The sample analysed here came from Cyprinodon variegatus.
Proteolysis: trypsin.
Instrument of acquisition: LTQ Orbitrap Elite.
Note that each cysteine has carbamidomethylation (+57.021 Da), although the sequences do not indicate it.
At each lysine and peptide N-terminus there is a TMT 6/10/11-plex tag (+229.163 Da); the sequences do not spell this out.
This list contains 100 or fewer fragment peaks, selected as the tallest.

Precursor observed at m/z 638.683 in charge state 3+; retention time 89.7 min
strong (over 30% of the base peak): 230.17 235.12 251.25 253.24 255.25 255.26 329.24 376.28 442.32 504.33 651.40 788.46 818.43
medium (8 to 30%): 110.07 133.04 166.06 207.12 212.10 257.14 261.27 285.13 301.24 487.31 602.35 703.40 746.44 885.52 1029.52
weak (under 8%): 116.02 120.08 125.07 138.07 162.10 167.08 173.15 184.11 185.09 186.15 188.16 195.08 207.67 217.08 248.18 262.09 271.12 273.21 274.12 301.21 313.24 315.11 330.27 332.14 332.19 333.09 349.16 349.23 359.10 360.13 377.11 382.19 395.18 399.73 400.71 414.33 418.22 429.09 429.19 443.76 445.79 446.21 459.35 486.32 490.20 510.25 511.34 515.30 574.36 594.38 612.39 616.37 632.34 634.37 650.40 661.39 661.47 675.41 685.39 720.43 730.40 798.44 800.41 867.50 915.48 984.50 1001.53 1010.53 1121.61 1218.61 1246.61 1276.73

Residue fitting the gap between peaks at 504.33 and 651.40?
The gap amounts to 147.07; the matching residue is phenylalanine (F) at residue mass 147.07.

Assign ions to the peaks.
376.28	y_1 +K
504.33	y_2 +Q
651.40	y_3 +F
788.46	y_4 +H
885.52	y_5 +P
329.24	b_1 +V
442.32	b_2 +I
602.35	b_3 +C
703.40	b_4 +T
818.43	b_5 +D
915.48	b_6 +P
1029.52	b_7 +N
486.32	y_2-H2O
487.31	y_2-NH3
634.37	y_3-NH3
685.39	b_4-H2O
800.41	b_5-H2O
1246.61	b_9-NH3
301.24	a_1
414.33	a_2
574.36	a_3
675.41	a_4
1001.53	a_7
184.11	int(PN-CO)
207.12	int(PH-CO)
212.10	int(PN)
217.08	int(TD)
235.12	int(PH)
257.14	int(HF-CO)
262.09	int(CT)
274.12	int(IC)
285.13	int(HF)
349.16	int(NPH)
359.10	int(CTD-H2O)
377.11	int(CTD)
382.19	int(PHF)
446.21	int(PNPH)
490.20	int(ICTD)
510.25	int(PHFQ)
110.07	H immonium
120.08	F immonium
133.04	C(cam) immonium
230.17	tag ion

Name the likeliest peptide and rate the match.
1. VICTDPNPHFQK (99%)

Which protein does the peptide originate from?
Thiol methyltransferase 1A (A0A3Q2DLE0), residues 93 to 104.

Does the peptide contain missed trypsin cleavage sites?
Missed sites: 0.

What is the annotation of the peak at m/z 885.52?
m/z 885.52 = y_5; the last 5 residues (PHFQK), charge 1+.